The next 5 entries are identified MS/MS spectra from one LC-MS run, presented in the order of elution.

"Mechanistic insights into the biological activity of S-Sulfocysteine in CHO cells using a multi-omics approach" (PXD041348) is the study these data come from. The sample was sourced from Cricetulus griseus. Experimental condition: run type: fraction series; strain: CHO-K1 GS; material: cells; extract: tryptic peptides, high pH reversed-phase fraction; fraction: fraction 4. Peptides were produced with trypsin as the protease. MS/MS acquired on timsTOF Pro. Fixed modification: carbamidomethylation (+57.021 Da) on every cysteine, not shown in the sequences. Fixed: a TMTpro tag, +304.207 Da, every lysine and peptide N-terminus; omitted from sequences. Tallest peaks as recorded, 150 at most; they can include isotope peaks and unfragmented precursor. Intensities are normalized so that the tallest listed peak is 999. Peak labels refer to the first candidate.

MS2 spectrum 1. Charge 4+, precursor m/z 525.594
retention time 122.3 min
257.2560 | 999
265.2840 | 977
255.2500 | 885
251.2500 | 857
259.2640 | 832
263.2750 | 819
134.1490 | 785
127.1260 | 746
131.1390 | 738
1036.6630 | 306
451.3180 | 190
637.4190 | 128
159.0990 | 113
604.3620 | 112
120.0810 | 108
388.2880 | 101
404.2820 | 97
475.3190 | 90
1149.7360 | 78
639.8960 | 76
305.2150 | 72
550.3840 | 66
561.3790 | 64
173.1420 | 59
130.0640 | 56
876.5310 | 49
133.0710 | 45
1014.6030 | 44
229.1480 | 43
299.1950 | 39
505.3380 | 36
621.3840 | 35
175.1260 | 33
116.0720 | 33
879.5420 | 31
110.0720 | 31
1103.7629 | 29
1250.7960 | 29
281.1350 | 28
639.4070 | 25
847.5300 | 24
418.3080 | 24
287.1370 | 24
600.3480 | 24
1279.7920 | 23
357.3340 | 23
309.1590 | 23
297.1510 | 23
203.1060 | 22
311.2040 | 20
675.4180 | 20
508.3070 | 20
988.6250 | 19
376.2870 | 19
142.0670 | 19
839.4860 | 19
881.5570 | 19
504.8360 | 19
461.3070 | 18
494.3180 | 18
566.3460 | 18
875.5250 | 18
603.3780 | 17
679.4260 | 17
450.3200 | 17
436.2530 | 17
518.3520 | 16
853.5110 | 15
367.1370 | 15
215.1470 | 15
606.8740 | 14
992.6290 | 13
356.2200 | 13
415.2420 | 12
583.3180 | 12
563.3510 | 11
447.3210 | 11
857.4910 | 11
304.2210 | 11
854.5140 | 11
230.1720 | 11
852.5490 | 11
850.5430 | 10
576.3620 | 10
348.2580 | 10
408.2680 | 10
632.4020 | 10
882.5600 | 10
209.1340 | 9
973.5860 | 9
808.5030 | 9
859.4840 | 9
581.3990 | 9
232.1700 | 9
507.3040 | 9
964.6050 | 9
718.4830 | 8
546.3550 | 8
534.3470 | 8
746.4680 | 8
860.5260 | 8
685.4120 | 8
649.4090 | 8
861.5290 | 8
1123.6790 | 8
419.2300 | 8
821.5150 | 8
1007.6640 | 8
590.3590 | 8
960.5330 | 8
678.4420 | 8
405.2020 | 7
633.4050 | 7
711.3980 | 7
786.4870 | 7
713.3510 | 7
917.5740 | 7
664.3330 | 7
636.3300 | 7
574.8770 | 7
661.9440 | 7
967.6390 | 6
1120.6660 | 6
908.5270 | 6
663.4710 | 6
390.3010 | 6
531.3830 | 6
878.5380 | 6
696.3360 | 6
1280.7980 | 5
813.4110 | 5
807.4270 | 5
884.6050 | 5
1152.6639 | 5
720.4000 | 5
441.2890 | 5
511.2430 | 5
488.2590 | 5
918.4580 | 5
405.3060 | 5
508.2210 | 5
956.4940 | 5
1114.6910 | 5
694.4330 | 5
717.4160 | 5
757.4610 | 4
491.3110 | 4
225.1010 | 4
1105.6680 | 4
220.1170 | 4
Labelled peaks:
134.1490: tag reporter
127.1260: tag reporter
131.1390: tag reporter
1036.6630: b4
451.3180: y1
637.4190: y3
604.3620: b3
404.2820: b1
475.3190: b2
1149.7360: b5
639.8960: b6²⁺
305.2150: intact tag
550.3840: y2
675.4180: b7²⁺
376.2870: a1
447.3210: a2
576.3620: a3
Proposed peptide: VAEKLEALSVK (probable)
Intensity explained: 32%
Bonds covered: 10 of 10
Neutral mass: 2098.347 Da

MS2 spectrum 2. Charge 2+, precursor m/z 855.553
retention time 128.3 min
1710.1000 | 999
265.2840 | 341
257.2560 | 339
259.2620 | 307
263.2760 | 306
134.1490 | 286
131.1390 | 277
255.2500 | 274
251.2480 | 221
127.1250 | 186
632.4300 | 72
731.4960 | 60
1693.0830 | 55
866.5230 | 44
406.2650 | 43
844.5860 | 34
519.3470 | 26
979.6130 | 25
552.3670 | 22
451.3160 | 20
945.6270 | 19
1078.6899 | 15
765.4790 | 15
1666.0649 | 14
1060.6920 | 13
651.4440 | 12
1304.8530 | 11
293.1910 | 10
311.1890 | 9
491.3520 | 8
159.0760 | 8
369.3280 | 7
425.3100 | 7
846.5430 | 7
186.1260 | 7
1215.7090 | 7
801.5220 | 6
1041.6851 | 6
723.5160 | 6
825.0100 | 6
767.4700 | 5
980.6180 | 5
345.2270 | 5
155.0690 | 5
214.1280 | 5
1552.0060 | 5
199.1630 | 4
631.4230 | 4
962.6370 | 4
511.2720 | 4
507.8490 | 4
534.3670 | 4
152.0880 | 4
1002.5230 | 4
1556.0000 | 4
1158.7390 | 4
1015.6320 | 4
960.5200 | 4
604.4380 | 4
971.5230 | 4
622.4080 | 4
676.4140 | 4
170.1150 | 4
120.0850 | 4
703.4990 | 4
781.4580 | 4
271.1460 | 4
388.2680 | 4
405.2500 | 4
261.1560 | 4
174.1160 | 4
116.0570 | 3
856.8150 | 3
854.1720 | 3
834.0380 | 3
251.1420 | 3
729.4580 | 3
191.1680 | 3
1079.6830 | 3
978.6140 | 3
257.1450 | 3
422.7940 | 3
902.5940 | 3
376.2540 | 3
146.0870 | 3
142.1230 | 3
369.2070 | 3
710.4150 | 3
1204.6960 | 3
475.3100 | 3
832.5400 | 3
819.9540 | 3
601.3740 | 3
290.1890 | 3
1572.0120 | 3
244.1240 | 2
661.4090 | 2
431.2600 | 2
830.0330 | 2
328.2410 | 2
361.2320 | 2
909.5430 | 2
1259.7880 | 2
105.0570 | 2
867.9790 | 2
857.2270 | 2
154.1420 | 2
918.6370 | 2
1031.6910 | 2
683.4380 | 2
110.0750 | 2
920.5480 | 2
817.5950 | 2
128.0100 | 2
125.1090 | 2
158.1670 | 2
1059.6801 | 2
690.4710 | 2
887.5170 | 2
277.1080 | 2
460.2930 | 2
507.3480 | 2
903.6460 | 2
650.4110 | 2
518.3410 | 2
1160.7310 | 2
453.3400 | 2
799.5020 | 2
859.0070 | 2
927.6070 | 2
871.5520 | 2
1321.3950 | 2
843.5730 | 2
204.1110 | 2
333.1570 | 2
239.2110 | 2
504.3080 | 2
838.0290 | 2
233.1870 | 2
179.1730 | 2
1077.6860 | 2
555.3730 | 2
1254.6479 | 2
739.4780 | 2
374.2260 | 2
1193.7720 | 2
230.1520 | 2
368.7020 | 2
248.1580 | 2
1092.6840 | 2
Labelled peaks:
1710.1000: p
134.1490: tag reporter
131.1390: tag reporter
127.1250: tag reporter
632.4300: b3
731.4960: b4
866.5230: y5
406.2650: b1
844.5860: b5
519.3470: b2
979.6130: y6
552.3670: y2
451.3160: y1
945.6270: b6
1078.6899: y7
765.4790: y4
651.4440: y3
1304.8530: y9
491.3520: a2
846.5430: p-H2O²⁺
980.6180: y6 13C
534.3670: y2-H2O
1158.7390: b8
604.4380: a3
1259.7880: b9
1059.6801: b7
927.6070: b6-H2O
Proposed peptide: TLIVLTNVTK (probable)
Intensity explained: 50%
Bonds covered: 9 of 9
Neutral mass: 1709.091 Da

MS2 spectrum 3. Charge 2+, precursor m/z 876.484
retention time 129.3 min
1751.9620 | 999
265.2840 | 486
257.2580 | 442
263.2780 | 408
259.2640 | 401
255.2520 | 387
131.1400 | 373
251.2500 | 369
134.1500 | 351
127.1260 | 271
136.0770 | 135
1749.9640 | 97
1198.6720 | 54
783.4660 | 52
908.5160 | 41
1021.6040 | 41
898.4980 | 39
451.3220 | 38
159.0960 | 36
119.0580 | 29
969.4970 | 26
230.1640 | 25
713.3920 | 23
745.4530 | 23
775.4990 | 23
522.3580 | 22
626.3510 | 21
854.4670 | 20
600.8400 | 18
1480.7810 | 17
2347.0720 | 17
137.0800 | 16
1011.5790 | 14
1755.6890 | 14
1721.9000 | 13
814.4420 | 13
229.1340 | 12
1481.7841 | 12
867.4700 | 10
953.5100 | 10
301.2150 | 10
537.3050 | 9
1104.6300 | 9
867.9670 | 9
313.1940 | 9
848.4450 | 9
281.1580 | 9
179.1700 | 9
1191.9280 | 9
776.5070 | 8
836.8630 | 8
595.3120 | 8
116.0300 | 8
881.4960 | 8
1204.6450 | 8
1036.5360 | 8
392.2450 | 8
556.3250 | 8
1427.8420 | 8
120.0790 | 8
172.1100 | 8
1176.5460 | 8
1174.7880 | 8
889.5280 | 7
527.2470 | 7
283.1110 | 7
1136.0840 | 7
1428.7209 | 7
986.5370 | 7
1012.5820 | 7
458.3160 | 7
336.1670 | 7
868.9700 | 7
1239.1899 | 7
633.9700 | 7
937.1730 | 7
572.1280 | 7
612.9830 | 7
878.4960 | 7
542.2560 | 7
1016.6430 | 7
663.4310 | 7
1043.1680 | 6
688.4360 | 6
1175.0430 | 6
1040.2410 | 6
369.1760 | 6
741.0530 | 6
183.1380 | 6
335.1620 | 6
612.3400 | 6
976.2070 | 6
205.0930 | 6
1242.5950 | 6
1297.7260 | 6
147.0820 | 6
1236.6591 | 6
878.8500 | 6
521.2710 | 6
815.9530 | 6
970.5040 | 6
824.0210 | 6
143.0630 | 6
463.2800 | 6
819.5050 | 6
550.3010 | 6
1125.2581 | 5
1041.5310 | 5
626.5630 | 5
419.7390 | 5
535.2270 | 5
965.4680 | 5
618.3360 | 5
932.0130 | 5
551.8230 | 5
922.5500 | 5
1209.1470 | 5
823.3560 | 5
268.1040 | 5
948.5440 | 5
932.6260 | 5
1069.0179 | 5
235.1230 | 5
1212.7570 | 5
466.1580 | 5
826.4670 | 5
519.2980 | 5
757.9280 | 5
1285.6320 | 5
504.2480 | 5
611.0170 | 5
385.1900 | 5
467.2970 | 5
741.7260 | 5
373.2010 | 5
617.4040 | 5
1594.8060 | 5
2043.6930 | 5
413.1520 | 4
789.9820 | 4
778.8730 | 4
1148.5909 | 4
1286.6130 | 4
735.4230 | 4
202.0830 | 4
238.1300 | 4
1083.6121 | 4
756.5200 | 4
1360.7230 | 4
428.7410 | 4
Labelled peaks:
1751.9620: p
131.1400: tag reporter
134.1500: tag reporter
127.1260: tag reporter
136.0770: immonium Y
783.4660: y4
898.4980: y5
451.3220: y1
969.4970: b5
713.3920: a3
522.3580: y2
854.4670: b4
137.0800: immonium Y 13C
1011.5790: y6
867.4700: p-H2O²⁺
537.3050: b2-H2O
867.9670: p-H2O²⁺ 13C
392.2450: b1
120.0790: immonium F
1012.5820: y6 13C
970.5040: b5 13C
1360.7230: y8
Proposed peptide: SYWLDNFAK (probable)
Intensity explained: 40%
Bonds covered: 6 of 8
Neutral mass: 1750.953 Da
Probable second peptide in the scan: AQIAGYLYGVSPPDNPQVK (3+, m/z 875.82): b4 688.4360, b5 745.4530, y4 775.4990, b6 908.5160, b7 1021.6040, y8 1198.6720

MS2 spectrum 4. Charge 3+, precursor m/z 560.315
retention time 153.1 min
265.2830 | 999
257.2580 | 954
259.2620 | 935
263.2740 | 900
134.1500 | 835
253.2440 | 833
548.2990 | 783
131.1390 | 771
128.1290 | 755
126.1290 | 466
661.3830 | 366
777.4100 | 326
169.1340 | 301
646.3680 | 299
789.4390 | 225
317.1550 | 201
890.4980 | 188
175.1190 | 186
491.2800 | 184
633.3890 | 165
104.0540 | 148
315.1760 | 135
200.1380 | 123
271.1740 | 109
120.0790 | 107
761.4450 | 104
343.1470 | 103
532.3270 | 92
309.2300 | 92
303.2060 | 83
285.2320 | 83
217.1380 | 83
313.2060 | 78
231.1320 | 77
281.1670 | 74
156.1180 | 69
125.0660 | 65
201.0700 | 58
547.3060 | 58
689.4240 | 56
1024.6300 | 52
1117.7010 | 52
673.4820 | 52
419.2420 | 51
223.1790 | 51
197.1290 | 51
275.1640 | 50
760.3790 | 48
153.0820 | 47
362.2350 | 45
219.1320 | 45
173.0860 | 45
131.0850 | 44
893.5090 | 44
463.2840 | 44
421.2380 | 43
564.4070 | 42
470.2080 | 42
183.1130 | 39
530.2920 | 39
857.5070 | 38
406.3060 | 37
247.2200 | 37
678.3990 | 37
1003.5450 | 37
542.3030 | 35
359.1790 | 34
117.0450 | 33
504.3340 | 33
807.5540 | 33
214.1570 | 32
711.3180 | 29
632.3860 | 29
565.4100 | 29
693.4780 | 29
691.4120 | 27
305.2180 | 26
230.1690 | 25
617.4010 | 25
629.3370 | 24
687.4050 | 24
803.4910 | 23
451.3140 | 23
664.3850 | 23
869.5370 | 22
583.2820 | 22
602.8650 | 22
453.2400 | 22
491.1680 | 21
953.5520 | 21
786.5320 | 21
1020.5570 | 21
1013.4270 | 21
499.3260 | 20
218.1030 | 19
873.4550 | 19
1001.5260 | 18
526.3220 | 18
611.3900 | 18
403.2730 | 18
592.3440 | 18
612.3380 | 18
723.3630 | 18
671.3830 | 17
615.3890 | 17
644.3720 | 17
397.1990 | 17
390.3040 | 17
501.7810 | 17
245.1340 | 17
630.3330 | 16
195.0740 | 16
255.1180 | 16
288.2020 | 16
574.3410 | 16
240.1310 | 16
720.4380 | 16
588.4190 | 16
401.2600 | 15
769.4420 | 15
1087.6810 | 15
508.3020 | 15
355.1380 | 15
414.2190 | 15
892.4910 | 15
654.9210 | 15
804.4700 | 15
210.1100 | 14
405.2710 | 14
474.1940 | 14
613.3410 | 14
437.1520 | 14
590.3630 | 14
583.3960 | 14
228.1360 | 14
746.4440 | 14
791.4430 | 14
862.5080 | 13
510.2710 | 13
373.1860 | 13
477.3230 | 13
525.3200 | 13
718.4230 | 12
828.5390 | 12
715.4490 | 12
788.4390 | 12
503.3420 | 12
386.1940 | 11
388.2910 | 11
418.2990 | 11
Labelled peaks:
134.1500: tag reporter
548.2990: b3
131.1390: tag reporter
128.1290: tag reporter
126.1290: tag reporter
661.3830: b4
777.4100: y6
646.3680: y5
789.4390: b5
890.4980: y7
175.1190: y1
491.2800: b2
633.3890: a4
104.0540: immonium M
315.1760: y5-NH3²⁺
271.1740: y2-NH3
761.4450: a5
532.3270: y4
419.2420: y3
760.3790: y6-NH3
362.2350: b1
463.2840: a2
530.2920: b3-H2O
629.3370: y5-NH3
1001.5260: y8-NH3
288.2020: y2
Proposed peptide: GEGLQLMNLMLR (confident)
Intensity explained: 42%
Bonds covered: 11 of 11
Neutral mass: 1677.923 Da

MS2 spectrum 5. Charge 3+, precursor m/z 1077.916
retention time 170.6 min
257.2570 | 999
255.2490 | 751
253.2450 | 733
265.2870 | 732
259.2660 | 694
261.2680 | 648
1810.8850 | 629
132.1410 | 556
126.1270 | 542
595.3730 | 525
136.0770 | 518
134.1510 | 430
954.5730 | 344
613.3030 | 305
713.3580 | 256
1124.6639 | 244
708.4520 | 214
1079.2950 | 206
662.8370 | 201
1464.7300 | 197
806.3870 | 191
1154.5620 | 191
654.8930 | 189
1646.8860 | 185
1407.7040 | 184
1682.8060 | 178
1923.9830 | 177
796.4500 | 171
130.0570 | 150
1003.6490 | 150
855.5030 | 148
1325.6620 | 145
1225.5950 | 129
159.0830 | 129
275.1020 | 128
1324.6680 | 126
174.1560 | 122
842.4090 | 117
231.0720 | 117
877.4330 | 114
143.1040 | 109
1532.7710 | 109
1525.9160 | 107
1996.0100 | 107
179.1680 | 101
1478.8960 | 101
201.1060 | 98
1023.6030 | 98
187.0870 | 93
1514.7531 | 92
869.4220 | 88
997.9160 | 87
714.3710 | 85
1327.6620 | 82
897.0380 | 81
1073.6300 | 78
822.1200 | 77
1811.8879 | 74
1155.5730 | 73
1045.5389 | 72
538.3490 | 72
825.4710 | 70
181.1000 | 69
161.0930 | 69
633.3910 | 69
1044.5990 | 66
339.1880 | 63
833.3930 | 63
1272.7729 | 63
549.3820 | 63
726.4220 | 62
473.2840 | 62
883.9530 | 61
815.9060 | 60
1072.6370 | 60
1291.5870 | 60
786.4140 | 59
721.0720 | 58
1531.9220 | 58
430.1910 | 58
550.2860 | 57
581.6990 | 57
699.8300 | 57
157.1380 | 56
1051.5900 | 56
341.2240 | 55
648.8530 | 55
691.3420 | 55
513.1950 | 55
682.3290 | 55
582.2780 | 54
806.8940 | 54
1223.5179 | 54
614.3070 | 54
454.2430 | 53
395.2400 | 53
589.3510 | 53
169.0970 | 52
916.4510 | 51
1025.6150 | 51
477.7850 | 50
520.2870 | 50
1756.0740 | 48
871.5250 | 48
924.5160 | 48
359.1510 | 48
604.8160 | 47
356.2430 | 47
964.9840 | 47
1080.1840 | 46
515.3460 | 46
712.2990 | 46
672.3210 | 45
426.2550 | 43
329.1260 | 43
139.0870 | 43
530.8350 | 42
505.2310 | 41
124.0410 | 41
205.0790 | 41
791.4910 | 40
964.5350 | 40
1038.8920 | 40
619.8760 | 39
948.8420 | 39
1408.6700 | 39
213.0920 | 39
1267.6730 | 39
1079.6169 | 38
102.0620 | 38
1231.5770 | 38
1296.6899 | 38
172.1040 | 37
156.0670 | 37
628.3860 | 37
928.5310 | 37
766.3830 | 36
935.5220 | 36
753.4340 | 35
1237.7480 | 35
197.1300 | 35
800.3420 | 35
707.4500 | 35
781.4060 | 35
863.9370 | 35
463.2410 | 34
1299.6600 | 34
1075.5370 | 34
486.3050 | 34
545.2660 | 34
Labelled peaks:
1810.8850: b15
132.1410: tag reporter
126.1270: tag reporter
595.3730: y3
136.0770: immonium Y
134.1510: tag reporter
954.5730: y6
1124.6639: y8
708.4520: y4
1464.7300: b11-H2O
1154.5620: b7
654.8930: y10²⁺
1407.7040: b10-H2O
1682.8060: b13
1923.9830: b16
796.4500: b4
1003.6490: y7-CH4SO
855.5030: y5
1325.6620: b9 13C
1225.5950: b8
1324.6680: b9
1478.8960: y12
1811.8879: b15 13C
1155.5730: b7 13C
538.3490: y2
633.3910: b3
1531.9220: y13-H2O
477.7850: y6²⁺
924.5160: b5
791.4910: y5-CH4SO
1408.6700: b10-NH3
1237.7480: y9
Proposed peptide: TNLYQDDAVTGEAAGLALGLVM(+15.99)LGSK (confident)
Intensity explained: 35%
Bonds covered: 17 of 25
Neutral mass: 3230.726 Da